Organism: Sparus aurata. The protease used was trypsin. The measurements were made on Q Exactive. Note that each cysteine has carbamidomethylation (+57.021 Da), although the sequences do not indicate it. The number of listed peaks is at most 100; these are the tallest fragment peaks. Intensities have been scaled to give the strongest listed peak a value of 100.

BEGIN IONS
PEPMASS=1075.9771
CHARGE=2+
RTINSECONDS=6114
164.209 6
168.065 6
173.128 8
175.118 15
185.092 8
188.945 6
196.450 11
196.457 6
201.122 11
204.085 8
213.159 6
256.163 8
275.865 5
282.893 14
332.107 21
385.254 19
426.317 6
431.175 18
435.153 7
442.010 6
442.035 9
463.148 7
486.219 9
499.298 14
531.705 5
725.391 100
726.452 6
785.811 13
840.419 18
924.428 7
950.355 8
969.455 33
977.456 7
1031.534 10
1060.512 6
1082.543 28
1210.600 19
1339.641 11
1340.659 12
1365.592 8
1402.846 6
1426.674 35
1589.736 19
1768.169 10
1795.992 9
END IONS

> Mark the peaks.
y1 +R at 175.118, y3 +PL at 385.254, y4 +N at 499.298, y6 +PE at 725.391, y7 +D at 840.419, y8 +E at 969.455, y9 +L at 1082.543, y10 +Q at 1210.600, y11 +E at 1339.641, y12 +S at 1426.674, y13 +Y at 1589.736, b2 +VT at 201.122, b4 +DD at 431.175, a2 at 173.128, internal-TDD at 332.107, internal-TDDM at 463.148, internal-QLED at 486.219

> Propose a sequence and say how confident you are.
VTDDMYSEQLEDPENPLR (confident, 99%)

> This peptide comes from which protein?
Glutamine rich 1 (QRICH1, A0A671WX88), residues 664 to 681.